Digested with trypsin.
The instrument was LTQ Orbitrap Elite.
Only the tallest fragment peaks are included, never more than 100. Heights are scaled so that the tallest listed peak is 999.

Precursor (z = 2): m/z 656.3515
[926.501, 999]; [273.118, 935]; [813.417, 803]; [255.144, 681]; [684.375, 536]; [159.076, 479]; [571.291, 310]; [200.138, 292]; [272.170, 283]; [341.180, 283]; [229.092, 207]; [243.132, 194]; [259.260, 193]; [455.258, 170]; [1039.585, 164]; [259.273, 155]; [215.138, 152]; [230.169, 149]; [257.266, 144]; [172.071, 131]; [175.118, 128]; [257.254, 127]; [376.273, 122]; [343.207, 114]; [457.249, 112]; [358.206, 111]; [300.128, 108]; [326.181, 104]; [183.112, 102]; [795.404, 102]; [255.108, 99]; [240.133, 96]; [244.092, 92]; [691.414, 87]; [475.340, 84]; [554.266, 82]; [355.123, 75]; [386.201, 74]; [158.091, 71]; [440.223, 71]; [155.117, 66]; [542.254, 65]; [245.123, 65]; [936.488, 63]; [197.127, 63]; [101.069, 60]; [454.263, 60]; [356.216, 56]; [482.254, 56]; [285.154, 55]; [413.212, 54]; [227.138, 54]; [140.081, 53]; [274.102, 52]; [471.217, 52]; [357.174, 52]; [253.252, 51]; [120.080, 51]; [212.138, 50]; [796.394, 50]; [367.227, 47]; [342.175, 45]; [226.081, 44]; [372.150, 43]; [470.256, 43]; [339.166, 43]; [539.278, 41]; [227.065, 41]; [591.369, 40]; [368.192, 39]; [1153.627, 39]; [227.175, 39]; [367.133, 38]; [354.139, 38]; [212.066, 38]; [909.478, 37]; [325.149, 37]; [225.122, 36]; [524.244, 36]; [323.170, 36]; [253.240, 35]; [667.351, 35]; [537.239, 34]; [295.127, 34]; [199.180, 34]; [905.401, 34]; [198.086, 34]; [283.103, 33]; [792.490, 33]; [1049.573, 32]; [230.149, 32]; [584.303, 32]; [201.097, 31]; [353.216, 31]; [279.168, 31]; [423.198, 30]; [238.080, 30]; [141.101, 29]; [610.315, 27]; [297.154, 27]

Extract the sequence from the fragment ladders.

Converting the precursor at m/z 656.3515 (2+) to neutral mass gives 1310.688 Da.

y series, C-terminal residue first, counted from water plus a proton (19.018):
y1 175.118: +156.100 = R
y2 272.170: +97.052 = P
y3 343.207: +71.037 = A
y4 457.249: +114.042 = N
y5 571.291: +114.042 = N
y6 684.375: +113.084 = L/I
y7 813.417: +129.042 = E
y8 926.501: +113.084 = L/I
y9 1039.585: +113.084 = L/I
y10 1153.627: +114.042 = N
Whole peptide (MH+) minus the last y ion: 158.07 = maybe A + S, or G + T; order not shown

b series, N-terminal residue first, counted from a proton (1.007):
b2 159.076: +158.069 = maybe A + S, or G + T; order not shown
b3 273.118: +114.042 = N
b4 386.201: +113.083 = L/I

What the steps support is [gap 158.069]NLLELNNAPR; they leave the rest open. Read L as L or I.

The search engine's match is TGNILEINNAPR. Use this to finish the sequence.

Gap 158.069 -> TG (158.069)
Its calculated mass is 1310.694 Da, and the precursor gives 1310.688.

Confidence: confident, 99%
Assignments: 158.091 [y1-NH3] | 159.076 [b2] | 172.071 [int(GN)] | 175.118 [y1] | 199.180 [int(IL-CO)] | 201.097 [int(NN-CO)] | 215.138 [int(LE-CO)] | 225.122 [int(LE-H2O)] | 227.175 [int(IL)] | 229.092 [int(NN)] | 243.132 [int(LE)] | 245.123 [a3] | 255.108 [b3-H2O] | 255.144 [y2-NH3] | 272.170 [y2] | 273.118 [b3] | 285.154 [int(GNI)] | 300.128 [int(NNA)] | 326.181 [y3-NH3] | 339.166 [int(EIN-H2O)] | 342.175 [int(INN)] | 343.207 [y3] | 356.216 [int(ILE)] | 357.174 [int(EIN)] | 358.206 [a4] | 368.192 [b4-H2O] | 386.201 [b4] | 413.212 [int(INNA)] | 440.223 [y4-NH3] | 457.249 [y4] | 470.256 [int(NILE)] | 471.217 [int(EINN)] | 482.254 [b5-NH3] | 554.266 [y5-NH3] | 571.291 [y5] | 610.315 [b6-H2O] | 667.351 [y6-NH3] | 684.375 [y6] | 795.404 [y7-H2O] | 796.394 [y7-NH3] | 813.417 [y7] | 909.478 [y8-NH3] | 926.501 [y8] | 1039.585 [y9] | 1153.627 [y10]